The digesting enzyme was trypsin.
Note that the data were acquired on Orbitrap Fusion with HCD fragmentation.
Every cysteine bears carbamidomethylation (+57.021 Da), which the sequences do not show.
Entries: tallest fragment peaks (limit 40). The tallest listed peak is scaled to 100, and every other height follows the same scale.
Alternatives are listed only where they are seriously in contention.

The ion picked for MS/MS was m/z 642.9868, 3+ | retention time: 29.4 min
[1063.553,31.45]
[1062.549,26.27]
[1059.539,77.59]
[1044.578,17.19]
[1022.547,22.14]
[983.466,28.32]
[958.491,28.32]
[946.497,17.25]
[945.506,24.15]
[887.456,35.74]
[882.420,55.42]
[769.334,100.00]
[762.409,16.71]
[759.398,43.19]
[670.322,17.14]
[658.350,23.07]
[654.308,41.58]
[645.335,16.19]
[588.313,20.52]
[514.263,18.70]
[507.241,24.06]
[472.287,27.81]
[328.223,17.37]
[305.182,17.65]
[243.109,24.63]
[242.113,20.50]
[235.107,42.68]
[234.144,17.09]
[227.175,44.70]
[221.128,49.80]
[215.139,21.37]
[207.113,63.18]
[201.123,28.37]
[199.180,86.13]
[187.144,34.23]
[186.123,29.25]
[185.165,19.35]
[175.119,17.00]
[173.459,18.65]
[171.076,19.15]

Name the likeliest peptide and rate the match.
YAGKPAPTGTTLDFSDASK (prob. 99%)

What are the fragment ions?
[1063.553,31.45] [n/a]
[1062.549,26.27] [n/a]
[1059.539,77.59] [n/a]
[1044.578,17.19] [n/a]
[1022.547,22.14] [n/a]
[983.466,28.32] [y9]
[958.491,28.32] [n/a]
[946.497,17.25] [n/a]
[945.506,24.15] [n/a]
[887.456,35.74] [n/a]
[882.420,55.42] [y8]
[769.334,100.00] [y7]
[762.409,16.71] [n/a]
[759.398,43.19] [n/a]
[670.322,17.14] [y13^2]
[658.350,23.07] [n/a]
[654.308,41.58] [y6]
[645.335,16.19] [n/a]
[588.313,20.52] [b6]
[514.263,18.70] [b11-H2O^2]
[507.241,24.06] [y5]
[472.287,27.81] [n/a]
[328.223,17.37] [n/a]
[305.182,17.65] [y3]
[243.109,24.63] [n/a]
[242.113,20.50] [n/a]
[235.107,42.68] [b2]
[234.144,17.09] [y2]
[227.175,44.70] [n/a]
[221.128,49.80] [n/a]
[215.139,21.37] [n/a]
[207.113,63.18] [a2]
[201.123,28.37] [n/a]
[199.180,86.13] [n/a]
[187.144,34.23] [n/a]
[186.123,29.25] [n/a]
[185.165,19.35] [n/a]
[175.119,17.00] [n/a]
[173.459,18.65] [n/a]
[171.076,19.15] [n/a]

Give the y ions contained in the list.
y2, y3, y5, y6, y7, y8, y9 and y13.

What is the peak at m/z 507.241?
The m/z 507.241 peak is y5, meaning the last 5 residues (SDASK), charge 1+.

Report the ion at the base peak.
What appears at m/z 769.334 is y7, namely the last 7 residues (DFSDASK), charge 1+.

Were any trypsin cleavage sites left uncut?
Count: 0.